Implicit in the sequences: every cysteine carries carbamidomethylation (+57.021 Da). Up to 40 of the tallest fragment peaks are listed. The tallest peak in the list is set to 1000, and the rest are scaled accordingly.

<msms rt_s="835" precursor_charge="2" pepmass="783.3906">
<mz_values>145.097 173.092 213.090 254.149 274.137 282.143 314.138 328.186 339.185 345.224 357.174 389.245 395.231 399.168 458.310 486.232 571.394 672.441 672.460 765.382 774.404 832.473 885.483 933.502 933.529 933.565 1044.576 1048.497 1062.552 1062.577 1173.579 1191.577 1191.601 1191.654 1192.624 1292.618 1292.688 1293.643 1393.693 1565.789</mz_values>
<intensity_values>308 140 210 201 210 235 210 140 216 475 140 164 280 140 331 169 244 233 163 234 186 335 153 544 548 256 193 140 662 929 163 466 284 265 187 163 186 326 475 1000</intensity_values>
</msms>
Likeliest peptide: TATTEETCTLLGLR
P(correct): 90%
Chemical formula: C64H112N18O25S
Explained intensity: 48%
Backbone bonds with an ion: 10 of 13
Protein: ATP-dependent 6-phosphofructokinase (A0A0K0E0S9)
Residues: 748-761
Order not shown by the fragments: T1-A2, G12-R14
Ions assigned:
145.097 a2
173.092 b2
274.137 b3
345.224 y3
357.174 b4-H2O
458.310 y4
571.394 y5
672.441 y6
774.404 p-H2O++
832.473 y7
933.529 y8
1062.552 y9
1173.579 y10-H2O
1191.601 y10
1393.693 y12
1565.789 p

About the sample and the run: The specimen is from Strongyloides stercoralis. Sample conditions: material: infective third-stage larvae (iL3); time: 3 days agar plate culture; extract: RapiGest SF in TEAB lysate, tryptic digest. Protease: trypsin. MS/MS acquired on TripleTOF 5600.